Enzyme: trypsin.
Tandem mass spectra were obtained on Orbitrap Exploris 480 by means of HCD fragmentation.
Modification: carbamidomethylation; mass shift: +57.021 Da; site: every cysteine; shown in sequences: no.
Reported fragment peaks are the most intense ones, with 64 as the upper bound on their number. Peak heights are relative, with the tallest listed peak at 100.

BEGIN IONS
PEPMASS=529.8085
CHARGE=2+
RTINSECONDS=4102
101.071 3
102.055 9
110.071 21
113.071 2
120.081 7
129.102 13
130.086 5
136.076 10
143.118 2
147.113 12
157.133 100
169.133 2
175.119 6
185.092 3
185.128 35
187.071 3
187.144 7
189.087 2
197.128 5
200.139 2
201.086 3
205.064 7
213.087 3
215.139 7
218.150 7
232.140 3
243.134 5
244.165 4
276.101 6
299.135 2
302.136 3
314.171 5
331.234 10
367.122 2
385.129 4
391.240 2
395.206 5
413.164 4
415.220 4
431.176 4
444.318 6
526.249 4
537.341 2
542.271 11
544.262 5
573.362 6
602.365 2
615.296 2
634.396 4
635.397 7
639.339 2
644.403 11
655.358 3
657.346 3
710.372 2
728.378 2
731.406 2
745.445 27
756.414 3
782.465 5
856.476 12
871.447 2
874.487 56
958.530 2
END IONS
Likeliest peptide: AIETAEILAK (0.99)
Chemical formula: C47H83N11O16
Share of listed intensity explained: 66%
Neutral mass: 1057.602 Da
Order not fixed by the main ion series: A1-I2
Matched peaks: y1+ = 147.113, y2+ = 218.150, y3+ = 331.234, y4+ = 444.318, y5+ = 573.362, y6+ = 644.403, y7+ = 745.445, y8+ = 874.487, b2+ = 185.128, b3+ = 314.171, b4+ = 415.220, b6+ = 615.296, b7+ = 728.378, y1-H2O+ = 129.102, y1-NH3+ = 130.086, y2-H2O+ = 200.139, y8-H2O+ = 856.476, b7-H2O+ = 710.372, a2+ = 157.133, int(AE) = 201.086, int(IE-CO) = 215.139, int(IE) = 243.134, int(ETA) = 302.136, int(ETAE) = 431.176, imm E = 102.055